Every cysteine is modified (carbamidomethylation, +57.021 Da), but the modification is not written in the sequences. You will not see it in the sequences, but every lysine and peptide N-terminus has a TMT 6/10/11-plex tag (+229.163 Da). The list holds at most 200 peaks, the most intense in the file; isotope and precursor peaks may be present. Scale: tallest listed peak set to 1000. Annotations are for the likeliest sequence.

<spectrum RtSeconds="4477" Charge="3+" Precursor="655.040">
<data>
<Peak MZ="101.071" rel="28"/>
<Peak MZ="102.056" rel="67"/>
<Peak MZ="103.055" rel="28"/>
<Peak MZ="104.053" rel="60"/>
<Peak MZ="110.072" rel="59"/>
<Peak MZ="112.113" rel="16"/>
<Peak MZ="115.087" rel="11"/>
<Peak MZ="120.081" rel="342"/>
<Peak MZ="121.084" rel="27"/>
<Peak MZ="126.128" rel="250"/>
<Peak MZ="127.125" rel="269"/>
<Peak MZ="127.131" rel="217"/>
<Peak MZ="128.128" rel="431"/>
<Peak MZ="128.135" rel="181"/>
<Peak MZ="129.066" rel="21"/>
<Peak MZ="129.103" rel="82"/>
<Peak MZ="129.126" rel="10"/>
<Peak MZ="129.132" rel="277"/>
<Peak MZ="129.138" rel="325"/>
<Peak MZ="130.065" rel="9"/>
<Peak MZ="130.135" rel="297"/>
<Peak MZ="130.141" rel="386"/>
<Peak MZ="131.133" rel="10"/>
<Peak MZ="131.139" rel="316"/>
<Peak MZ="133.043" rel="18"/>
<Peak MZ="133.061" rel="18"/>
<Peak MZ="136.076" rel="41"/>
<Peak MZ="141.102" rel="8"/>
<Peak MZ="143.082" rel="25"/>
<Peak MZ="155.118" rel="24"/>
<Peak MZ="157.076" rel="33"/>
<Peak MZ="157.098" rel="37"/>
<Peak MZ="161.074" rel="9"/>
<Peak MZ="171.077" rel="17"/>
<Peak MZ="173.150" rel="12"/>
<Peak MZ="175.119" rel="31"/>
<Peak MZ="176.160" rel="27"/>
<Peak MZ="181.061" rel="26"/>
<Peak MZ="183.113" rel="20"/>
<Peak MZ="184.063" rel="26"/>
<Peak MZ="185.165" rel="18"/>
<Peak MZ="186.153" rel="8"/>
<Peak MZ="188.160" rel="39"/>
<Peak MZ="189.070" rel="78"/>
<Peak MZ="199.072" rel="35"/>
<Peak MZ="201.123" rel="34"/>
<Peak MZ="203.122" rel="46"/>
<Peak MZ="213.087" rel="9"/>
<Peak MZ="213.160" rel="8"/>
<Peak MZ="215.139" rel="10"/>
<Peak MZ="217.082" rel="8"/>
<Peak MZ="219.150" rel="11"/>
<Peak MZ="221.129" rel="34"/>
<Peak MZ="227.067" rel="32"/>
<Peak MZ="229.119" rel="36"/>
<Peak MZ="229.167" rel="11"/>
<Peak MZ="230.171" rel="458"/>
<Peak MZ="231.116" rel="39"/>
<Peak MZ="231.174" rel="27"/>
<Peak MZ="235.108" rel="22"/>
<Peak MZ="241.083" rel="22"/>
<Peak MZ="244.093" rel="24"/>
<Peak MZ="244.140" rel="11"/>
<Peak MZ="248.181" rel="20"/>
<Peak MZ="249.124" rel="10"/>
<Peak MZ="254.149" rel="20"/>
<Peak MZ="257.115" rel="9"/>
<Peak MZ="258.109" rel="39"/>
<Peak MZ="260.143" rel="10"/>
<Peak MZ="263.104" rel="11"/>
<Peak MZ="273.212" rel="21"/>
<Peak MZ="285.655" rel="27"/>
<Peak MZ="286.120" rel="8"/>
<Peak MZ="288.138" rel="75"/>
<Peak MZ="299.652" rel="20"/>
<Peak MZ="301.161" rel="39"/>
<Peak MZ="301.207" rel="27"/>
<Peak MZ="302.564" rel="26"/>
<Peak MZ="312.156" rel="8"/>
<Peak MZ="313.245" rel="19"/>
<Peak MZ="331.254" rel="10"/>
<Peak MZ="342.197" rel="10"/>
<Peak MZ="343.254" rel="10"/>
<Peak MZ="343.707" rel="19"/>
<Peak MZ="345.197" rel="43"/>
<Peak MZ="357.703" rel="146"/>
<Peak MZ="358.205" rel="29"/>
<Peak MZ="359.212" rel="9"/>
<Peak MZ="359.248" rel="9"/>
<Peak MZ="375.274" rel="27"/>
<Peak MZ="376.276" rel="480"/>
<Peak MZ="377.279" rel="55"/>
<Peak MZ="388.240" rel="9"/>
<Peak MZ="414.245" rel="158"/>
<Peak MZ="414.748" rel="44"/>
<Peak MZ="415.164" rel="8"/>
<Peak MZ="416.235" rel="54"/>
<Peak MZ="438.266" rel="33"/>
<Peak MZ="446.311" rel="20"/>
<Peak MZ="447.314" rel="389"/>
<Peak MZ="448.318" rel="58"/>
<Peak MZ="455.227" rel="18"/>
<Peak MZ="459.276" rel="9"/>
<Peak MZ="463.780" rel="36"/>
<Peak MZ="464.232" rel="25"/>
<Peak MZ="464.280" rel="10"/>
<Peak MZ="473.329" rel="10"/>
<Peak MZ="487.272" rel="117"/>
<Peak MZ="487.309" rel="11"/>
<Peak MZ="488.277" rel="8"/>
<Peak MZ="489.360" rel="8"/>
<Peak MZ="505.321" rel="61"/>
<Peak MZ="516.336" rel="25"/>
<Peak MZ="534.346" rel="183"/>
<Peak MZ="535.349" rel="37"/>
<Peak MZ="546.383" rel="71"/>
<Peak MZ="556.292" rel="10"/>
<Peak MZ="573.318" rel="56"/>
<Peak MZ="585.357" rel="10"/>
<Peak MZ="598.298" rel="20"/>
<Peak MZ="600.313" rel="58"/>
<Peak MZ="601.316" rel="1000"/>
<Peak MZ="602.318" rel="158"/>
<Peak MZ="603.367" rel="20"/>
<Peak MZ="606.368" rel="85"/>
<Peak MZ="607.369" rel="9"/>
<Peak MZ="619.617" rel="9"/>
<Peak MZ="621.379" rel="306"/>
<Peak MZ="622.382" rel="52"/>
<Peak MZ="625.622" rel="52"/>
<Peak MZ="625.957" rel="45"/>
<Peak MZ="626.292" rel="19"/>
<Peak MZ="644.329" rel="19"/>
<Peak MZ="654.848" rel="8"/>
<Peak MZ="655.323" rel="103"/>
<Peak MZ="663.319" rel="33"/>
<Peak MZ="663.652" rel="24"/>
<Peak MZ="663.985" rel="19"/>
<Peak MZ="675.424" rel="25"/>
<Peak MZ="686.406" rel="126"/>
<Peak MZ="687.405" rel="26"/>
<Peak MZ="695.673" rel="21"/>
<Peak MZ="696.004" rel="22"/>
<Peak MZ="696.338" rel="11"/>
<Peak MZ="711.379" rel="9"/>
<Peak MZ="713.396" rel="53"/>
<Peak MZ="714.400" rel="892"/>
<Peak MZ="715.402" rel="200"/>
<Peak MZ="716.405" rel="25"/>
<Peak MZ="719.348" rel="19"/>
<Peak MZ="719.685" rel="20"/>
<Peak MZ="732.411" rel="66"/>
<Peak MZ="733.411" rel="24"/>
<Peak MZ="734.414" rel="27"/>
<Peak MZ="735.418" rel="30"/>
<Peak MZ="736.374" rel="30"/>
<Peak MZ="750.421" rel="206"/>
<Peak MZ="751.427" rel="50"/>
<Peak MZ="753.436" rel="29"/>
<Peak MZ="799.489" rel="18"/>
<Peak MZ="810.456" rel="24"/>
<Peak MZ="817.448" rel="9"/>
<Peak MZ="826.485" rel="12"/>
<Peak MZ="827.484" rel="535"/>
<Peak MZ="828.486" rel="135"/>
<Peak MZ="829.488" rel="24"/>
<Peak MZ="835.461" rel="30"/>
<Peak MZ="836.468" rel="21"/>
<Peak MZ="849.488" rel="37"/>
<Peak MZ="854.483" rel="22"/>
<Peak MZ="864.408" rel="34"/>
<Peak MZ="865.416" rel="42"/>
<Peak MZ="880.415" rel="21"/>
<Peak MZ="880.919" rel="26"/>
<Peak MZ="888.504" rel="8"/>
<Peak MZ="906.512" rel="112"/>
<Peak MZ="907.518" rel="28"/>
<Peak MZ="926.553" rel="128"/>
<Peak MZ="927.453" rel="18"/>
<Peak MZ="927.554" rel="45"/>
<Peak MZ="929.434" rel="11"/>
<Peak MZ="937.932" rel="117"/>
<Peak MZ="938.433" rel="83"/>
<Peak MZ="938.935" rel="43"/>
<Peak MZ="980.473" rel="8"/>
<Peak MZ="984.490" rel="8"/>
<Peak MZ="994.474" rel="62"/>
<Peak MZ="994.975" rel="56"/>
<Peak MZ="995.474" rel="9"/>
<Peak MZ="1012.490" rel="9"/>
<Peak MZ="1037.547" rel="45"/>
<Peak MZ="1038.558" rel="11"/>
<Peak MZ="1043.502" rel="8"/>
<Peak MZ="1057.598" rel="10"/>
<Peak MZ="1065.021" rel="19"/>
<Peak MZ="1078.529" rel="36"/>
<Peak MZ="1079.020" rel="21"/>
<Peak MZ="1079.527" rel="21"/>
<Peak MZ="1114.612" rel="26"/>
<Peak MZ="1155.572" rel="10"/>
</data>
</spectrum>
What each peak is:
y1 +K: 376.276
y2 +A: 447.314
y3 +S: 534.346
y4 +S: 621.379
y5 +E: 750.421
y6 +V: 849.488
y7 +G: 906.512
y8 +M: 1037.547
b1 +D: 345.197
b2 +A: 416.235
b3 +A: 487.272
b4 +N: 601.316
b5 +I: 714.400
b6 +L: 827.484
b7 +V: 926.553
b8 +M: 1057.598
b9 +G: 1114.612
y1-NH3: 359.248
y3-H2O: 516.336
y4-H2O: 603.367
y5-H2O: 732.411
y7-H2O: 888.504
b6-NH3: 810.456
a2: 388.240
a3: 459.276
a4: 573.318
a5: 686.406
a6: 799.489
internal-AA-CO: 115.087
internal-GV-CO: 129.103
internal-AA: 143.082
internal-GV: 157.098
internal-MG-CO: 161.074
internal-LV-CO: 185.165
internal-MG: 189.070
internal-ES-H2O: 199.072
internal-VE-CO: 201.123
internal-VM-CO: 203.122
internal-LV: 213.160
internal-ES: 217.082
internal-VE: 229.119
internal-VM: 231.116
internal-VMG: 288.138
imm. E: 102.056
imm. M: 104.053
tag ion: 230.171
reporter: 126.128
reporter: 127.125
reporter: 127.131
reporter: 128.128
reporter: 128.135
reporter: 129.126
reporter: 129.132
reporter: 129.138
reporter: 130.135
reporter: 130.141
reporter: 131.133
reporter: 131.139
tag ion+i: 231.174
y1+i: 377.279
y2+i: 448.318
b3+i: 488.277
y3+i: 535.349
b4+i: 602.318
y4+i: 622.382
a5+i: 687.405
b5+i: 715.402
b5+2i: 716.405
y5-H2O+i: 733.411
y5+i: 751.427
b6+i: 828.486
b6+2i: 829.488
y7+i: 907.518
b7+i: 927.554
y8+i: 1038.558
Candidate sequences: {"DAANILVMGVESSAK": 0.99}
Modified residues: only the fixed ones | Calculated monoisotopic mass: 1962.0862 Da | Cleavages seen: 14 of 14 | Protein's organism: Mus musculus | Precursor neutral mass: 1962.098 Da | Residues whose order the peaks leave open: none

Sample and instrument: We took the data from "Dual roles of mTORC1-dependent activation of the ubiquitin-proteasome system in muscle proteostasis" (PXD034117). This sample is of Mus musculus origin. Proteolysis: trypsin. Acquisition instrument: Q Exactive HF.